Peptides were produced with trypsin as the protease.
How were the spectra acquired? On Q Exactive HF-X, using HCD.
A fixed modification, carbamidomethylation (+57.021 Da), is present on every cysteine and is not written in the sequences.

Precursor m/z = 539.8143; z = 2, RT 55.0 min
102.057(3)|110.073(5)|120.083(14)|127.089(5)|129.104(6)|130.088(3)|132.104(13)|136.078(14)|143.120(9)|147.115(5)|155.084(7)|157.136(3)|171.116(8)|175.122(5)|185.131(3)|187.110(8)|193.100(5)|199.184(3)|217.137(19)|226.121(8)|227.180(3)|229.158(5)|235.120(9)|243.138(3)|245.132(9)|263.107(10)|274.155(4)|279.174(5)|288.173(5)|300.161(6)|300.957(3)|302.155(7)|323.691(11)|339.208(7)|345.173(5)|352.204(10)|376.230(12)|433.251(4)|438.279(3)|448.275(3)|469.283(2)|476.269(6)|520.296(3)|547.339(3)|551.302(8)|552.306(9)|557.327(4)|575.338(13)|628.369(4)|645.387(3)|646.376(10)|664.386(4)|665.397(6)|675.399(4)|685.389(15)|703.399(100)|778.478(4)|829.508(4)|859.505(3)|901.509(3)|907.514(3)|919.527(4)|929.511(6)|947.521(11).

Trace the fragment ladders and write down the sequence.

For the precursor at m/z 539.8143 in charge state 2+, the neutral mass is 1077.614 Da.

Beginning at water plus a proton (19.018), read the y ions from the C-terminus:
y1 132.104: +113.086 = L/I
y2 279.174: +147.070 = F
y3 376.230: +97.056 = P
y4 433.251: +57.021 = G
Last y -> MH+ (whole peptide): 645.37 = residues not identified by this step

From the N-terminus, the b series, with one proton (1.007) as its origin:
b2 235.120: +234.113 = possibly A + Y, or F + S, or H + P
b4 476.269: +241.149 = possibly L/I + Q
b5 575.338: +99.069 = V
b6 646.376: +71.038 = A
b7 703.399: +57.023 = G
b9 947.521: +244.122 = possibly F + P, or L/I + M
End of the b ladder to MH+ - H2O: 113.09 = L/I

Partial sequence: [gap 234.113][gap 241.149]VAGPFL. L stands for leucine or isoleucine, which have the same mass.

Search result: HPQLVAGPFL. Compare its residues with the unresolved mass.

HP weighs 234.112, for the gap of 234.113.
QL weighs 241.143, for the gap of 241.149.
The peptide's calculated mass is 1077.597 Da.

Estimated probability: 99%
Ions assigned:
  703.399 b7
  217.137 internal PF-CO
  685.389 b7-H2O
  120.083 imm(F)
  575.338 b5
  132.104 y1
  376.230 y3
  323.691 b6++
  947.521 b9
  352.204 b7++
  646.376 b6
  235.120 b2
  143.120 internal VA-CO
  245.132 internal PF
  226.121 internal PQ
  171.116 internal VA
  302.155 internal GPF
  155.084 internal GP
  339.208 internal PQL
  476.269 b4
  929.511 b9-H2O
  279.174 y2
  127.089 internal GP-CO
  288.173 b5++
  110.073 imm(H)
  345.173 b3-H2O
  433.251 y4
  628.369 b6-H2O
  675.399 a7
  557.327 b5-H2O
  919.527 a9
  547.339 a5
  448.275 a4
  438.279 internal PQLV